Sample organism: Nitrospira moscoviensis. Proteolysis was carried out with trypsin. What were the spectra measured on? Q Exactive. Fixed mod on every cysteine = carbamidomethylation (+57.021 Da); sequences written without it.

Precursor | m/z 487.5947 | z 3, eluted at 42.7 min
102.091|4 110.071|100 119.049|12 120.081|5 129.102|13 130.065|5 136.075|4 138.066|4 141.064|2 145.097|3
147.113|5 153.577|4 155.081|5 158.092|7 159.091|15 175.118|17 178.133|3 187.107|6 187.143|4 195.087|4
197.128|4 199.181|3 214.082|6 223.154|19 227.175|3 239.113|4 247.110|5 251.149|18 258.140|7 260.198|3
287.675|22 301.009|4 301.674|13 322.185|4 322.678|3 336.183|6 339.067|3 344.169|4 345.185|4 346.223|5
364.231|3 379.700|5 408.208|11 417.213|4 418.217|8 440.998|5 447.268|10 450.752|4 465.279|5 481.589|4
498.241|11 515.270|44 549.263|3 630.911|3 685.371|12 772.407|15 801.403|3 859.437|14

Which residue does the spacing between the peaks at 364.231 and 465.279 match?
The match is threonine (T): gap 101.048, residue mass 101.048.

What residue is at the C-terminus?
That is arginine (R).

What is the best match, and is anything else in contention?
HLLTHSSGLPGWR
Match confidence: 0.99

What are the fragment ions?
H immonium 110.071 | internal PG 155.081 | y1-NH3+ 158.092 | W immonium 159.091 | y1+ 175.118 | internal LL-CO 199.181 | a2+ 223.154 | internal LL 227.175 | internal TH 239.113 | b2+ 251.149 | y4++ 258.140 | b5++ 301.674 | b6-H2O++ 336.183 | y2-NH3+ 344.169 | b6++ 345.185 | b3-H2O+ 346.223 | b3+ 364.231 | b7-H2O++ 379.700 | b8-H2O++ 408.208 | b8++ 417.213 | y3+ 418.217 | b4-H2O+ 447.268 | b4+ 465.279 | p-H2O+++ 481.589 | y4-NH3+ 498.241 | y4+ 515.270 | y6+ 685.371 | y7+ 772.407 | y8+ 859.437